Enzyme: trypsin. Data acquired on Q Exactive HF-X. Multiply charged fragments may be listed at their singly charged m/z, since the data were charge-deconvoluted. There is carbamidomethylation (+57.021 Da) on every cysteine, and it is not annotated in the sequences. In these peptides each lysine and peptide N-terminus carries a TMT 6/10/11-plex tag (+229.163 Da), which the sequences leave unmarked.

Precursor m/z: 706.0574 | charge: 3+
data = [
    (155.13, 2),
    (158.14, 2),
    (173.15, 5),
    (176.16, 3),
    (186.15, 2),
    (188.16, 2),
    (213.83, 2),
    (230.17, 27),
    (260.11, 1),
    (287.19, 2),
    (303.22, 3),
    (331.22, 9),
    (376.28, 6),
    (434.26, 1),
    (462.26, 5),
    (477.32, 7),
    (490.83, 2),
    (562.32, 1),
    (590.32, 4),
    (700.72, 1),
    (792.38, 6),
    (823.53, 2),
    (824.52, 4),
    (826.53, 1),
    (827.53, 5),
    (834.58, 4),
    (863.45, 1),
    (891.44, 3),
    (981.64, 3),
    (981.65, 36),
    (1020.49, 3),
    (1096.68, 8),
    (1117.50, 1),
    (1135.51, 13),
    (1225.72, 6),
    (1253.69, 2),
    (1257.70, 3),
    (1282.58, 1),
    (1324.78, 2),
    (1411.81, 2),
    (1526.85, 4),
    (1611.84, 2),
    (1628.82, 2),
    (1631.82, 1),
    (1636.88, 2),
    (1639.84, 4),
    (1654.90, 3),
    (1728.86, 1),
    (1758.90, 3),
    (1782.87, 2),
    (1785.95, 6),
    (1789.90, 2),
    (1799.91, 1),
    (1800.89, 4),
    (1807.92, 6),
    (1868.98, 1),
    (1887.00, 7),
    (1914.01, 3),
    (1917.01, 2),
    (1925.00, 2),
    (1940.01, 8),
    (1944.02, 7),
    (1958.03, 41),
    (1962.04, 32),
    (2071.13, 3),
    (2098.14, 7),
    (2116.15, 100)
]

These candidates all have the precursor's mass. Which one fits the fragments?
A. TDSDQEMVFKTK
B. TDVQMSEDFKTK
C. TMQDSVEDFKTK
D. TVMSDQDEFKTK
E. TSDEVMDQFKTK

Candidate C. b and y ions that find a matching peak: 9 for A, 13 for B, 20 for C, 11 for D and 9 for E.

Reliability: secure
Peak annotations: [(376.28, "y1"), (477.32, "y2"), (834.58, "y3"), (981.65, "y4"), (1096.68, "y5"), (1225.72, "y6"), (1324.78, "y7"), (1411.81, "y8"), (1526.85, "y9"), (1654.90, "y10"), (1785.95, "y11"), (331.22, "b1"), (462.26, "b2"), (590.32, "b3"), (792.38, "b5"), (891.44, "b6"), (1020.49, "b7"), (1135.51, "b8"), (1282.58, "b9"), (1639.84, "b10"), (1636.88, "y10-H2O"), (1117.50, "b8-H2O"), (303.22, "a1"), (434.26, "a2"), (562.32, "a3"), (863.45, "a6"), (1611.84, "a10"), (2116.15, "parent"), (230.17, "intact tag")]